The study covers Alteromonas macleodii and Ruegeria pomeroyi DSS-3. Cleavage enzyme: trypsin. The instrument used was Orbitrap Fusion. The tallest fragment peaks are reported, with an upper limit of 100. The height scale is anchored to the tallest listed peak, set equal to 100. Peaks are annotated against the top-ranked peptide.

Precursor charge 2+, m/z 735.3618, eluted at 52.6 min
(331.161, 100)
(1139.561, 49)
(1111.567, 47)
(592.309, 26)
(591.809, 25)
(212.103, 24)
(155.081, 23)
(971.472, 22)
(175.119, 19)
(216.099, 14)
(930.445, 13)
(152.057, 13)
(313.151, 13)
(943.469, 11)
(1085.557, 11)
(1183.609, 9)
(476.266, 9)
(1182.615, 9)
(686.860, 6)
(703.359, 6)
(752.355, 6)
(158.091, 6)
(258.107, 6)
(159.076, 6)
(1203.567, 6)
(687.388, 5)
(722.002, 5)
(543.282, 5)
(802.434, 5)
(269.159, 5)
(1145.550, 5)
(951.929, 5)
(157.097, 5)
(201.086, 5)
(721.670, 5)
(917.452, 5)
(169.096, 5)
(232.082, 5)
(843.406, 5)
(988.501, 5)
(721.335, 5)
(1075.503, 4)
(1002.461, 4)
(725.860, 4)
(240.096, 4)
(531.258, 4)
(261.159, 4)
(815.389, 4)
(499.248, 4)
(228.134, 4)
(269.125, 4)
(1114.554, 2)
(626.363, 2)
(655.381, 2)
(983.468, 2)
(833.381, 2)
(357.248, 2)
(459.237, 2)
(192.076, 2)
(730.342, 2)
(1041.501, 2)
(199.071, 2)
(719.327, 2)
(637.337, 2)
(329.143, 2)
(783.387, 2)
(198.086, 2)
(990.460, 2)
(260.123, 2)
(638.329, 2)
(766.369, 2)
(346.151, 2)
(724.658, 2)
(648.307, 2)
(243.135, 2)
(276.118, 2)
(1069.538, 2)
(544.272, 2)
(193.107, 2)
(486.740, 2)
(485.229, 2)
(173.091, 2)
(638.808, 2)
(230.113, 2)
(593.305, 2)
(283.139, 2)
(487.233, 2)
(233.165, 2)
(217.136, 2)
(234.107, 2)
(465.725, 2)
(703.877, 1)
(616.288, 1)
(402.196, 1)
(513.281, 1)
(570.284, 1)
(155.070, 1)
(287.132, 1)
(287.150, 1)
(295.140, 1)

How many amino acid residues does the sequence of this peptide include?
15 residues long.

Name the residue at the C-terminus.
Threonine, i.e. T.

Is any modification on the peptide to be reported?
Yes, the peptide is modified: carbamidomethylation on C8.

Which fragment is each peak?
[(234.107, "y3"), (331.161, "y4"), (402.196, "y5"), (499.248, "y6"), (157.097, "b2"), (228.134, "b3"), (626.363, "b6"), (843.406, "b8"), (971.472, "b9"), (1139.561, "b11"), (570.284, "b11++"), (159.076, "y2-H2O"), (216.099, "y3-H2O"), (313.151, "y4-H2O"), (648.307, "y13-H2O++"), (638.808, "b13-NH3++"), (943.469, "a9"), (1111.567, "a11"), (212.103, "internal-PGG"), (283.139, "internal-APGG")]

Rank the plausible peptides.
GVAELRGC(+57.02)QPAPGGT, probability 98%
Probable co-eluting peptide: QSAPPADDATVAAVR, 2+, precursor 734.87. Ions: y1 175.119, b3 287.132, y8 802.434, y10 988.501, y11 1085.557, y12 1182.615